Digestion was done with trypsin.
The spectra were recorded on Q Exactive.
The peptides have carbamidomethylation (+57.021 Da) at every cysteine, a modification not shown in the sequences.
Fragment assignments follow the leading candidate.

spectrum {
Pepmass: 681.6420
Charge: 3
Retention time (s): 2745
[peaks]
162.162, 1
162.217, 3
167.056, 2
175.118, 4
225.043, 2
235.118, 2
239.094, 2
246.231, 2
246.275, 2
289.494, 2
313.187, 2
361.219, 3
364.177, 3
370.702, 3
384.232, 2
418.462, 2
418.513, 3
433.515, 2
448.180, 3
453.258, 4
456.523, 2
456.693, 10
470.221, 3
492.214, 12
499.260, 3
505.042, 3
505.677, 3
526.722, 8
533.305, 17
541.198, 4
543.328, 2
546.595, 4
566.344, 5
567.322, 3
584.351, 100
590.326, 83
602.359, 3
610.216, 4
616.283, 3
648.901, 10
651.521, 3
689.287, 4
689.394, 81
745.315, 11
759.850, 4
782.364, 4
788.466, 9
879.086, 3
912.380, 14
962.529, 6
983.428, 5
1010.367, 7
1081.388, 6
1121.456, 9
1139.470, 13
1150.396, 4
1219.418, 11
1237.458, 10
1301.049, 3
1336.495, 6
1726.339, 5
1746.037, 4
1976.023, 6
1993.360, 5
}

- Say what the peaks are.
  590.326 y6
689.394 y7
533.305 y5
912.380 b8-H3PO4
492.214 b9-H3PO4++
1237.458 b11-H2O
456.693 b8-H3PO4++
788.466 y8
1010.367 b8
1336.495 b12-H2O
1081.388 b9
962.529 y10
983.428 b9-H3PO4
1150.396 b10-H2O
175.118 y1
541.198 b9++
499.260 b4
505.677 b8++
384.232 b3
313.187 internal-VVGG

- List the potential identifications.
  RLNDNDS(ph)DASSVVGGTVTR
Certainty: 99%

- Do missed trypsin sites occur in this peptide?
  1 skipped, after R1.

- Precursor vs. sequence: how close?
  Compared with the calculated m/z (681.6428), the error amounts to -1.2 ppm.